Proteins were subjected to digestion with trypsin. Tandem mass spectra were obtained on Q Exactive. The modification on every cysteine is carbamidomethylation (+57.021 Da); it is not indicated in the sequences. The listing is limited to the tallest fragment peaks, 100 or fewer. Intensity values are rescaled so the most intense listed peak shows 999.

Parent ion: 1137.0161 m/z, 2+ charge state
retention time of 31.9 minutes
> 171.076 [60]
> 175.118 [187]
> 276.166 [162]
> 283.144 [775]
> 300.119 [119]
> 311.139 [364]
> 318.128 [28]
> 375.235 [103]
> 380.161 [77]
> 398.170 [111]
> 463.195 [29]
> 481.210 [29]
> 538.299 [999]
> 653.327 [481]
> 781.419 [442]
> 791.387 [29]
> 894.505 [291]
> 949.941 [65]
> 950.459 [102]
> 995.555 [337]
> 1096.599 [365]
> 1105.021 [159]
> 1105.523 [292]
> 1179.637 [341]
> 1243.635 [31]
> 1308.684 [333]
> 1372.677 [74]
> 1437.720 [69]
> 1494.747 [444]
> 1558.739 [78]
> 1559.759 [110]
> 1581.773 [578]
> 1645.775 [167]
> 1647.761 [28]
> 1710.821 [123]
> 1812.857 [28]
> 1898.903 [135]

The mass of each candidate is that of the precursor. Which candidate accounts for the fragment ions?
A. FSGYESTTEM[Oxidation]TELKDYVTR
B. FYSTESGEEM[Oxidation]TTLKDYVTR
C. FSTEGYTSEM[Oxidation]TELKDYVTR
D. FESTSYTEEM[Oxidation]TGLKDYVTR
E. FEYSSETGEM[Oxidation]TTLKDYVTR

(B)
Matches among the b and y ions: 7 for A, 15 for B, 7 for C, 8 for D and 11 for E.

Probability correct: 99%
Assignments: y1 +R at 175.118, y2 +T at 276.166, y3 +V at 375.235, y4 +Y at 538.299, y5 +D at 653.327, y6 +K at 781.419, y7 +L at 894.505, y8 +T at 995.555, y9 +T at 1096.599, y10 +M[Oxidation] at 1243.635, y11 +E at 1372.677, y13 +GE at 1558.739, y14 +S at 1645.775, b2 +FY at 311.139, b3 +S at 398.170, y10-CH4SO at 1179.637, y11-CH4SO at 1308.684, y12-CH4SO at 1437.720, y13-CH4SO at 1494.747, y14-CH4SO at 1581.773, y15-CH4SO at 1710.821, y17-CH4SO at 1898.903, b3-H2O at 380.161, b4-H2O at 481.210, a2 at 283.144, p-CH4SO^2+ at 1105.021, int STE-H2O at 300.119, int STE at 318.128, p-CH4SO^2+ isotope at 1105.523